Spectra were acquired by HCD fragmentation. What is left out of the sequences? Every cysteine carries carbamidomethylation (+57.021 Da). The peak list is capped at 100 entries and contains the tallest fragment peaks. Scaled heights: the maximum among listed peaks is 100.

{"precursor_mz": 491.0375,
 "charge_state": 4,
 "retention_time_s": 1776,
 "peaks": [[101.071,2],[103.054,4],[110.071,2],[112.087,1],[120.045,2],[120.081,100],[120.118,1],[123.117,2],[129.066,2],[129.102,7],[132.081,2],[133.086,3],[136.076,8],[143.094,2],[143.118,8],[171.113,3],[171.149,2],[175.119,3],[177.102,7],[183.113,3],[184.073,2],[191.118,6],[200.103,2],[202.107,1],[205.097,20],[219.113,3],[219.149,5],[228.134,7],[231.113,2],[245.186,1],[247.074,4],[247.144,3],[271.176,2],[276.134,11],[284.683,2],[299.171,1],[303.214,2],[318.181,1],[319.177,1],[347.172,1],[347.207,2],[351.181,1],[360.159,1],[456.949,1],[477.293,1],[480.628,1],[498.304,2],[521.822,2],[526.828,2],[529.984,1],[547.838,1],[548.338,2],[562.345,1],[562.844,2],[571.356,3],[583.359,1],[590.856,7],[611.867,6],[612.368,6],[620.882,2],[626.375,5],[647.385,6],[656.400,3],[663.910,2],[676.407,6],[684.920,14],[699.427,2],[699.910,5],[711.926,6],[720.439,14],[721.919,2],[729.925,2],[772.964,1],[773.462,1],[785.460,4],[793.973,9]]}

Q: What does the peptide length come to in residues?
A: 18 residues.

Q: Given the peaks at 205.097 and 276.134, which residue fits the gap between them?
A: Gap of 71.037 observed, consistent with residue mass 71.037 for alanine (A).

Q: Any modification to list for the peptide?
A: The answer is no.

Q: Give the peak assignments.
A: 303.214 y2, 521.822 y8(2+), 571.356 y9(2+), 684.920 y12(2+), 456.949 y12(3+), 720.439 y13(2+), 480.628 y13(3+), 793.973 y14(2+), 205.097 b2, 276.134 b3, 129.102 y1-H2O, 562.844 y9-NH3(2+), 676.407 y12-NH3(2+), 711.926 y13-NH3(2+), 785.460 y14-NH3(2+), 177.102 a2, 101.071 internal GA-CO, 129.066 internal GA, 143.118 internal AV-CO, 171.113 internal AV, 191.118 internal FA-CO, 200.103 internal AGA, 219.113 internal FA, 219.149 internal VF-CO, 228.134 internal GAV, 247.144 internal VF, 299.171 internal AGAV, 318.181 internal AVF, 347.172 internal FAGA, 112.087 imm(R-NH3), 120.081 imm(F)

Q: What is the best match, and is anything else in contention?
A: FGAVFAGAVVAAVRWRRK - very high

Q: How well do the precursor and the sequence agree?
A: Theoretical m/z = 491.0391, thus error = -3.2 ppm.

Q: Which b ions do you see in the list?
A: b2 and b3.

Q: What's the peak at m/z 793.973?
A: mz=793.973; ion=y14(2+); description=the last 14 residues (FAGAVVAAVRWRRK), charge 2+

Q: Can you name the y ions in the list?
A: y2, y8, y9, y12, y13 and y14.